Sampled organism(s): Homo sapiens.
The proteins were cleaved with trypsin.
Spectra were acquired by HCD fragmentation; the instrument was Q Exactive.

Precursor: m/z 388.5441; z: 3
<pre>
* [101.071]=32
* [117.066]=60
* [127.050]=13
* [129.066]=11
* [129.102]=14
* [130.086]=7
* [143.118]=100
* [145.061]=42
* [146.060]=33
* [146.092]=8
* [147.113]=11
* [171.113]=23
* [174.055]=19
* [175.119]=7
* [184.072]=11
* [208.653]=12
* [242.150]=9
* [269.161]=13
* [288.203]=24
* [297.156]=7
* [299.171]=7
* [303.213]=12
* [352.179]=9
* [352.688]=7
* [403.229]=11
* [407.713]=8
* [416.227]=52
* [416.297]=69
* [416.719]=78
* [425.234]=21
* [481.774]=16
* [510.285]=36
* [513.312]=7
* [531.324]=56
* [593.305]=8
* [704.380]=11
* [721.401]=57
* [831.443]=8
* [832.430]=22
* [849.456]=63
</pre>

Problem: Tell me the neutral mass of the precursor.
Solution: 1162.610 Da [(m/z − 1.00728) × 3].

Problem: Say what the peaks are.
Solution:
mz,ion
147.113,y1 +K
303.213,y2 +R
416.297,y3 +L
208.653,y3++
531.324,y4 +D
721.401,y5 +W(+3.99)
849.456,y6 +Q
425.234,y6++
481.774,y7++ +I
510.285,y8++ +G
145.061,b2 +GS
129.102,y1-H2O
130.086,y1-NH3
513.312,y4-H2O
352.688,y5-NH3++
831.443,y6-H2O
832.430,y6-NH3
416.227,y6-H2O++
416.719,y6-NH3++
127.050,b2-H2O
184.072,b3-H2O
297.156,b4-H2O
117.066,a2
143.118,internal GI-CO
171.113,internal GI
242.150,internal IQ
299.171,internal GIQ
101.071,Q immonium

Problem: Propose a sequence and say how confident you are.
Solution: GSGIQW(+3.99)DLRK [0.90]

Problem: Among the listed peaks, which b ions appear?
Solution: b2.

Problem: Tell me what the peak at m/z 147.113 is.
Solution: The peak at m/z 147.113 belongs to y1, i.e. the last residue (K), charge 1+.

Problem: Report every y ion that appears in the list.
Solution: y1, y2, y3, y4, y5, y6, y7 and y8.